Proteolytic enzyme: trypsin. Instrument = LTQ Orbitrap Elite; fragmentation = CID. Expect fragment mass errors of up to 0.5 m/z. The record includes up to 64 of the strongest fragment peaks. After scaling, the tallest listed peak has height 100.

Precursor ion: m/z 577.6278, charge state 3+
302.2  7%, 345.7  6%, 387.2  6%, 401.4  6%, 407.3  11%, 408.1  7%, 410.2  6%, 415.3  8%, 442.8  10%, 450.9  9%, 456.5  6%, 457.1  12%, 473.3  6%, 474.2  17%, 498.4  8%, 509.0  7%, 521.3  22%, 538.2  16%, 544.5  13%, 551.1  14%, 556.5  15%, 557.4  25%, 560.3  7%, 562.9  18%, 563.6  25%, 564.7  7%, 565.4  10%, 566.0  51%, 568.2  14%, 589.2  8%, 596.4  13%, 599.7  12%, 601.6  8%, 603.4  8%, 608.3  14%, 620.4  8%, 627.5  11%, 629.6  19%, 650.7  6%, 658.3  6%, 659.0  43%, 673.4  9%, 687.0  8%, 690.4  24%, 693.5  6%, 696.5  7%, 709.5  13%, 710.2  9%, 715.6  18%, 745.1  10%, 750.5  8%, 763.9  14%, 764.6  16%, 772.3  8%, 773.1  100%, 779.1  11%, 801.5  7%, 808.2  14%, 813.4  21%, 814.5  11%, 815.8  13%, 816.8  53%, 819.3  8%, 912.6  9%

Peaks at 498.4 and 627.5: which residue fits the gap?
The separation is 129.1, consistent with glutamate (E) at residue mass 129.0.

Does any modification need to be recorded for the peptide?
The answer is yes: carbamylation on K13.

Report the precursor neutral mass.
1729.862 Da, from (m/z − 1.00728) × 3.

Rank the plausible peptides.
VRELEGEVESEQK(+43.01)R (90%)

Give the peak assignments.
474.2 y3 | 603.4 y4 | 302.2 y4++ | 690.4 y5 | 345.7 y5++ | 819.3 y6 | 410.2 y6++ | 816.8 y13++ | 498.4 b4 | 627.5 b5 | 813.4 b7 | 407.3 b7++ | 912.6 b8 | 521.3 b9++ | 629.6 b11++ | 693.5 b12++ | 779.1 b13++ | 801.5 y6-H2O | 814.5 b7 isotope

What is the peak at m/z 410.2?
What appears at m/z 410.2 is y6++, namely the last 6 residues (ESEQKR), charge 2+.

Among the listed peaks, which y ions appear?
y3, y4, y5, y6 and y13.

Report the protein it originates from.
Myosin-2 (Myh2, G3UW82), residues 1826 to 1839.